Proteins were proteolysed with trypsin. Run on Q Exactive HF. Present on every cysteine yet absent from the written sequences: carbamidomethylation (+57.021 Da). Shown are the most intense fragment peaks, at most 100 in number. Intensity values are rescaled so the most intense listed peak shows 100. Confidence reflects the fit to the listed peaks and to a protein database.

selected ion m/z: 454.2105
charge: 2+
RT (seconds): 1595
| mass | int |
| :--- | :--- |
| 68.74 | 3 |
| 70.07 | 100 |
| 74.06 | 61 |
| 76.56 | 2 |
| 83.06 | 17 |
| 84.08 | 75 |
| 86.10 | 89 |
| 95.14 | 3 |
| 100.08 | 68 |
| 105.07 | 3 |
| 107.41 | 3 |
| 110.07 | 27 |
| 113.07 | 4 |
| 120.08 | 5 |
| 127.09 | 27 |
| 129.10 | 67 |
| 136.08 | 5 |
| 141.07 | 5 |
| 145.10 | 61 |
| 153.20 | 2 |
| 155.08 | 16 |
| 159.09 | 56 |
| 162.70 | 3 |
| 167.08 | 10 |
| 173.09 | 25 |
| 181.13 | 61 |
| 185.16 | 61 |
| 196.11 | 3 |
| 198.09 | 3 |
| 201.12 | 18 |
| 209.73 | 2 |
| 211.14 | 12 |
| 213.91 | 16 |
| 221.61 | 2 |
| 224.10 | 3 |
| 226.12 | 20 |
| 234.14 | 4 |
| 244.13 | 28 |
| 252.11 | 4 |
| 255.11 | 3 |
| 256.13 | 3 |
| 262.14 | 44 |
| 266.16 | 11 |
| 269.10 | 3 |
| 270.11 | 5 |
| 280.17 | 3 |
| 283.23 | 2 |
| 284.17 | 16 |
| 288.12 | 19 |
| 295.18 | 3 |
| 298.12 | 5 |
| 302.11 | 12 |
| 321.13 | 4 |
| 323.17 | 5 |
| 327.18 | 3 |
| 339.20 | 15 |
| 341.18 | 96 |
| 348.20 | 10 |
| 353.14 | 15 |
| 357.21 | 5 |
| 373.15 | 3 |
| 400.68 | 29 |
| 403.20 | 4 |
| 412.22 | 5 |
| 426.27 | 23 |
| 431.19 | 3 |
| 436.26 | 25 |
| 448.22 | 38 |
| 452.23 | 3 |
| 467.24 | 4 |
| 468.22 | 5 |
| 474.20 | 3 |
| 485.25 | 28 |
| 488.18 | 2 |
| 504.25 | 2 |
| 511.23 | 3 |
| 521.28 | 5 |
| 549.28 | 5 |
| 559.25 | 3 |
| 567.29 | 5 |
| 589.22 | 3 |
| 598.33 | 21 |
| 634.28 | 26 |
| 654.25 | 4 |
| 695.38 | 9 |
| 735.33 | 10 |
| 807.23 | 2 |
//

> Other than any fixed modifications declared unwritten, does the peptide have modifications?
No, there is none to report.

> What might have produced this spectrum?
ATTGEWDK
Est. probability: 95%

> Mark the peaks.
| m/z | ion |
|---|---|
| 74.06 | T immonium |
| 84.08 | K-NH3 immonium |
| 129.10 | y1-H2O+ |
| 145.10 | a2+ |
| 155.08 | b2-H2O+ |
| 159.09 | W immonium |
| 173.09 | b2+ |
| 244.13 | y2-H2O+ |
| 256.13 | b3-H2O+ |
| 262.14 | y2+ |
| 270.11 | internal TGE-H2O |
| 288.12 | internal TGE |
| 373.15 | internal GEW |
| 431.19 | y3-NH3+ |
| 448.22 | y3+ |
| 474.20 | internal TGEW |
| 559.25 | y4-H2O+ |
| 634.28 | y5+ |
| 735.33 | y6+ |